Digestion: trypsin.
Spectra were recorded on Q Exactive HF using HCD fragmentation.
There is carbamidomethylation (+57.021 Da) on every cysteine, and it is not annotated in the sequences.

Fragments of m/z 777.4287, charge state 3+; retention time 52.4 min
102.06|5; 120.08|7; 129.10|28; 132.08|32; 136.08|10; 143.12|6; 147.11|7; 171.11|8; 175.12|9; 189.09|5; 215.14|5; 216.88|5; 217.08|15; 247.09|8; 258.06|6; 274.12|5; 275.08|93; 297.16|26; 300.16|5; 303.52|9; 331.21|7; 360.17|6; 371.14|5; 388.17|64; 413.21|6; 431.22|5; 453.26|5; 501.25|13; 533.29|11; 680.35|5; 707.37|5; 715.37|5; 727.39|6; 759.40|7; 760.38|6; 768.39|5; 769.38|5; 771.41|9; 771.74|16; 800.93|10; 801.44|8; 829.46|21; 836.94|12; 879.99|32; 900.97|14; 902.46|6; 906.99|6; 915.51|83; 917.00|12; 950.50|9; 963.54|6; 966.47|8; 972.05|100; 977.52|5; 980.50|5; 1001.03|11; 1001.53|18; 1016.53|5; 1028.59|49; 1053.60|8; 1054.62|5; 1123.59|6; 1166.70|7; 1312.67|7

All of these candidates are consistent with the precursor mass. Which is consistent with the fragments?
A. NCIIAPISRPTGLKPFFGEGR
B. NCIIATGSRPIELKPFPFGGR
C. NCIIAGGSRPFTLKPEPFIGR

Option B, NCIIATGSRPIELKPFPFGGR.

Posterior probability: 0.90
Marked peaks:
y18++: 972.05
b2+: 275.08
y17++: 915.51
b3+: 388.17
y19++: 1028.59
y16++: 879.99
y15++: 829.46
b4+: 501.25
y5+: 533.29
y1+: 175.12
a2+: 247.09
imm F: 120.08
b12+: 1312.67
b2-NH3+: 258.06
y17-NH3++: 906.99
a3+: 360.17
y18-NH3++: 963.54
y7-NH3+: 760.38
int CI: 274.12
imm E: 102.06
b3-NH3+: 371.14
y8++: 453.26
y6+: 680.35